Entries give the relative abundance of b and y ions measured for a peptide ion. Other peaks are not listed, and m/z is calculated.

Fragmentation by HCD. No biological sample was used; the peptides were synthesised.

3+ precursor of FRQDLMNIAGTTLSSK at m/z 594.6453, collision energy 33
147.113 [9] [y1] 234.145 [9] [y2] 274.135 [2] [b4^2+] 304.177 [4] [b2] 321.177 [24] [y3]
330.677 [3] [b5^2+] 396.197 [4] [b6^2+] 434.261 [10] [y4] 439.253 [3] [y9^2+] 453.219 [9] [b7^2+]
509.761 [7] [b8^2+] 535.309 [10] [y5] 547.262 [30] [b4] 618.337 [2] [y12^2+] 636.356 [7] [y6]
660.346 [44] [b5] 693.378 [69] [y7] 764.415 [82] [y8] 791.387 [34] [b6] 877.499 [7] [y9]
905.430 [100] [b7] 991.542 [10] [y10] 1018.514 [6] [b8] 1089.551 [1] [b9]

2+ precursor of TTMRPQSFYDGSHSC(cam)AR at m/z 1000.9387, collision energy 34
175.119 [37] [y1] 203.103 [8] [b2] 246.156 [4] [y2] 490.244 [23] [b4] 493.219 [5] [y4]
756.320 [12] [y13^2+] 774.331 [100] [y7] 798.349 [6] [b14^2+] 834.371 [4] [y14^2+] 889.358 [9] [y8]
1052.421 [7] [y9] 1112.519 [7] [b9] 1199.490 [7] [y10] 1227.546 [69] [b10] 1284.568 [5] [b11]
1286.522 [11] [y11] 1371.600 [11] [b12] 1511.633 [43] [y13]

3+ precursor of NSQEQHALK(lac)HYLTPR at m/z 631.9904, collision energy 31
175.119 [67] [y1] 202.082 [43] [b2] 325.187 [20] [y5^2+] 330.141 [60] [b3] 373.219 [22] [y3]
393.716 [34] [y6^2+] 398.173 [36] [b7^2+] 454.715 [8] [b8^2+] 459.183 [29] [b4] 486.303 [83] [y4]
493.775 [30] [y7^2+] 550.317 [16] [y8^2+] 554.773 [5] [b9^2+] 585.835 [53] [y9^2+] 587.242 [16] [b5]
623.302 [27] [b10^2+] 649.367 [100] [y5] 654.365 [84] [y10^2+] 718.394 [29] [y11^2+] 782.915 [34] [y12^2+]
786.426 [66] [y6] 795.338 [13] [b7] 811.900 [8] [b13^2+] 846.944 [23] [y13^2+] 890.460 [31] [y14^2+]
908.422 [13] [b8] 986.542 [21] [y7] 1099.626 [13] [y8] 1108.538 [10] [b9] 1170.663 [15] [y9]
1307.722 [6] [y10] 1435.781 [9] [y11]

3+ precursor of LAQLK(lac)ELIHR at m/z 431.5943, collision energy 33
156.593 [3] [y2^2+] 175.119 [90] [y1] 185.128 [55] [b2] 312.178 [69] [y2] 313.187 [19] [b3]
425.262 [40] [y3] 426.271 [10] [b4] 434.256 [16] [y6^2+] 434.761 [13] [b7^2+] 490.798 [18] [y7^2+]
491.303 [5] [b8^2+] 538.346 [53] [y4] 590.346 [4] [y9^2+] 667.389 [100] [y5] 867.505 [66] [y6]
868.514 [36] [b7] 980.589 [43] [y7] 981.598 [19] [b8]

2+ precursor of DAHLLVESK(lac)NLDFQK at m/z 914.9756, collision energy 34
147.113 [9] [y1] 187.071 [1] [b2] 275.171 [6] [y2] 324.130 [100] [b3] 422.240 [16] [y3]
437.214 [54] [b4] 537.267 [13] [y4] 550.298 [31] [b5] 649.367 [13] [b6] 650.351 [9] [y5]
764.394 [9] [y6] 778.409 [9] [b7] 821.944 [2] [y13^2+] 865.441 [4] [b8] 964.510 [5] [y7]
1051.542 [14] [y8] 1065.557 [2] [b9] 1179.600 [5] [b10] 1180.584 [24] [y9] 1279.653 [27] [y10]
1292.684 [2] [b11] 1392.737 [26] [y11] 1407.711 [5] [b12] 1505.821 [12] [y12]

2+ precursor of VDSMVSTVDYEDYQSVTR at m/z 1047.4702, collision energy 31
175.119 [42] [y1] 215.103 [11] [b2] 276.167 [3] [y2] 302.135 [50] [b3] 375.235 [9] [y3]
433.175 [59] [b4] 462.267 [18] [y4] 532.244 [19] [b5] 590.326 [24] [y5] 720.323 [5] [b7]
753.389 [48] [y6] 819.392 [1] [b8] 868.416 [18] [y7] 997.458 [32] [y8] 1160.522 [34] [y9]
1275.549 [100] [y10] 1374.617 [32] [y11] 1475.665 [22] [y12] 1562.697 [73] [y13] 1661.765 [6] [y14]

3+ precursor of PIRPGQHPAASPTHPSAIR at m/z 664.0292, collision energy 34
175.119 [21] [y1] 272.166 [4] [y5^2+] 325.193 [4] [b6^2+] 340.696 [13] [y6^2+] 367.245 [16] [b3]
393.722 [32] [b7^2+] 439.746 [24] [y8^2+] 442.248 [21] [b8^2+] 446.272 [4] [y4] 477.767 [39] [b9^2+]
483.262 [10] [y9^2+] 513.286 [19] [b10^2+] 518.780 [7] [y10^2+] 521.319 [4] [b5] 543.325 [79] [y5]
554.299 [6] [y11^2+] 556.802 [21] [b11^2+] 602.825 [46] [y12^2+] 649.378 [35] [b6] 680.384 [14] [y6]
724.381 [6] [b14^2+] 781.432 [13] [y7] 786.437 [100] [b7] 812.421 [9] [y16^2+] 878.484 [81] [y8]
954.527 [3] [b9] 965.516 [39] [y9] 1025.564 [6] [b10] 1036.553 [48] [y10] 1107.591 [12] [y11]
1112.596 [11] [b11] 1204.643 [27] [y12]

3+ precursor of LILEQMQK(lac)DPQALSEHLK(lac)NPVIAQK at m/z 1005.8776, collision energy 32
147.113 [9] [y1] 227.175 [91] [b2] 275.171 [12] [y2] 328.211 [1] [y6^2+] 340.259 [34] [b3]
346.208 [47] [y3] 459.293 [20] [y4] 469.302 [20] [b4] 485.290 [5] [y8^2+] 541.832 [1] [y9^2+]
558.361 [1] [y5] 586.305 [1] [b9^2+] 597.361 [15] [b5] 610.362 [3] [y10^2+] 634.831 [1] [b10^2+]
655.414 [22] [y6] 674.883 [2] [y11^2+] 698.861 [1] [b11^2+] 718.399 [10] [y12^2+] 728.401 [14] [b6]
734.379 [1] [b12^2+] 769.457 [15] [y7] 774.941 [6] [y13^2+] 810.459 [9] [y14^2+] 856.460 [6] [b7]
874.489 [4] [y15^2+] 923.015 [100] [y16^2+] 967.488 [1] [b16^2+] 969.573 [11] [y8] 980.529 [48] [y17^2+]
1024.030 [1] [b17^2+] 1056.576 [6] [b8] 1080.587 [41] [y18^2+] 1082.657 [9] [y9] 1124.088 [1] [b18^2+]
1144.616 [26] [y19^2+] 1171.603 [6] [b9] 1181.110 [2] [b19^2+] 1210.136 [32] [y20^2+] 1219.716 [6] [y10]
1229.636 [1] [b20^2+] 1268.656 [1] [b10] 1274.165 [11] [y21^2+] 1279.170 [1] [b21^2+] 1338.687 [11] [y22^2+]
1348.758 [3] [y11] 1395.229 [9] [y23^2+] 1396.714 [5] [b11] 1435.790 [9] [y12] 1467.751 [1] [b12]
1548.874 [4] [y13] 1580.835 [1] [b13] 1619.911 [2] [y14] 1845.023 [4] [y16] 1933.969 [1] [b16]
1960.050 [1] [y17]

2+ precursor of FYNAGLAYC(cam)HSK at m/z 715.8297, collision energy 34
147.113 [21] [y1] 234.145 [15] [y2] 311.139 [48] [b2] 371.204 [41] [y3] 425.182 [32] [b3]
468.224 [8] [y8^2+] 531.234 [43] [y4] 553.241 [6] [b5] 560.764 [9] [y10^2+] 642.296 [5] [y11^2+]
694.298 [45] [y5] 765.335 [83] [y6] 878.419 [31] [y7] 935.440 [100] [y8] 1006.477 [63] [y9]
1120.520 [91] [y10] 1283.584 [9] [y11]